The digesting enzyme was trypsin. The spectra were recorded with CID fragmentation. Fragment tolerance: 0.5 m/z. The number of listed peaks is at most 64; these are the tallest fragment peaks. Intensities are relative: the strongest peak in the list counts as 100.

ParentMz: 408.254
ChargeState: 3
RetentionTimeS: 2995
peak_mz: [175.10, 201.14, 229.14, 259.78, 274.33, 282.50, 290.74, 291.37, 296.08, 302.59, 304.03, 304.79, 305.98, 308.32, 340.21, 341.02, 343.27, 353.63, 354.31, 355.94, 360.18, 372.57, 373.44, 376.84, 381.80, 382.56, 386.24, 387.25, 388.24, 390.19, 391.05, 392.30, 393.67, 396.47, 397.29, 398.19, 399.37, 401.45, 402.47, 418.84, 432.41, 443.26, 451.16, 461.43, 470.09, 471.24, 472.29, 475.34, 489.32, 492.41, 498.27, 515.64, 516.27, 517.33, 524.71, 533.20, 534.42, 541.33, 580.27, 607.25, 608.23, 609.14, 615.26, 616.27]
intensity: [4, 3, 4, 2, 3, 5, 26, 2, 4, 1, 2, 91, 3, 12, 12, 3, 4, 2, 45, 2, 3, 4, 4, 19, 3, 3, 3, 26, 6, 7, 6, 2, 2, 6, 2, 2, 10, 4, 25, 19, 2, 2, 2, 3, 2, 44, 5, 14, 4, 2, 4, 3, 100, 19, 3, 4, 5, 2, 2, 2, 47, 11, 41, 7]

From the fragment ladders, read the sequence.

In neutral form, the 3+ precursor at m/z 408.254 has a mass of 1221.740 Da.

Take water plus a proton (19.018) as the start and read the y series from the C-terminus:
y1 175.10: +156.08 = R
y3 387.25: +212.15 = possibly D + P, or L/I + V (order not shown)
y4 516.27: +129.02 = E
y5 615.26: +98.99 = V
Beyond the last y ion, up to the whole peptide (MH+): 607.49 = residues left unassigned

b-ion ladder, read starting at the N-terminus, from a single proton (1.007):
b1 343.27: +342.26 = L/I with the terminal +229.16
b2 471.24: +127.97 = Q
b3 608.23: +136.99 = H

So far the sequence reads [+229.1629]-LQHVE[212.15]R, with masses in place of the unread parts. Mass does not tell L from I, so L stands for either.

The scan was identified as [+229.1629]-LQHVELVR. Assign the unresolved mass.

Gap 212.15 -> LV (212.152)
Its calculated mass is 1221.740 Da, and the precursor gives 1221.740.

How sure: 99%
Peak labels: 175.10 -> y1, 304.79 -> b3++, 308.32 -> y5++, 343.27 -> b1, 354.31 -> b4++, 376.84 -> y6++, 387.25 -> y3, 388.24 -> y3 13C, 402.47 -> p-H2O+++, 418.84 -> b5++, 471.24 -> b2, 472.29 -> b2 13C, 475.34 -> b6++, 516.27 -> y4, 517.33 -> y4 13C, 608.23 -> b3, 609.14 -> b3 13C, 615.26 -> y5, 616.27 -> y5 13C